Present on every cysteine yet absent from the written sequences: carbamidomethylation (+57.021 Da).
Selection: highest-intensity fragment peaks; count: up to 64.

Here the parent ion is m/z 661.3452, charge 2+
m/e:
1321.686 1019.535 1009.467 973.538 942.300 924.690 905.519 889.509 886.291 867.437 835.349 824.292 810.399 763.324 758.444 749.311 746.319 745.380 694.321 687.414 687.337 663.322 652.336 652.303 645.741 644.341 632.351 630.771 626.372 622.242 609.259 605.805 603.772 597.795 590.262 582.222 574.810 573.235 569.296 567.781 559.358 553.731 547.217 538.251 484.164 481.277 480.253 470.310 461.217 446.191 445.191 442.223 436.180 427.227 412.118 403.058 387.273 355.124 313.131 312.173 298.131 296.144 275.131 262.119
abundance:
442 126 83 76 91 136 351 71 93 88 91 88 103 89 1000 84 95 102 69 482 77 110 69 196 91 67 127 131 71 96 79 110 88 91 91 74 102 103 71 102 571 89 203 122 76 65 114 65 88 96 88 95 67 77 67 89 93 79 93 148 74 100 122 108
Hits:
* SSGANFAQATLVR - 90%
Modifications: none | Monoisotopic mass: 1320.6786 Da | Intensity explained: 42% | Cleavages seen: 5 of 12 | From protein: Pentapeptide repeats containing protein (CCNA_01968, A0A0H3CAS8) | Organism: Caulobacter vibrioides | Neutral mass: 1320.676 Da | Order not shown by the fragments: S1-N5, A9-T10, L11-R13
Peak annotations: 387.273 is y3 +LVR; 559.358 is y5 +AT; 687.414 is y6 +Q; 758.444 is y7 +A; 905.519 is y8 +F; 763.324 is b8; 470.310 is y4-H2O; 547.217 is b6-NH3; 746.319 is b8-NH3; 652.336 is prec-H2O++; 1321.686 is prec; 461.217 is int(NFAQ)

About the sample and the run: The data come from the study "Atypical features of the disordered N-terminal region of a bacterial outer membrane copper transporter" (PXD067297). Sample species: Caulobacter vibrioides NA1000. The sample: strain: NA1000; medium: PYE. The digestion used trypsin. Note that the instrument was timsTOF Pro.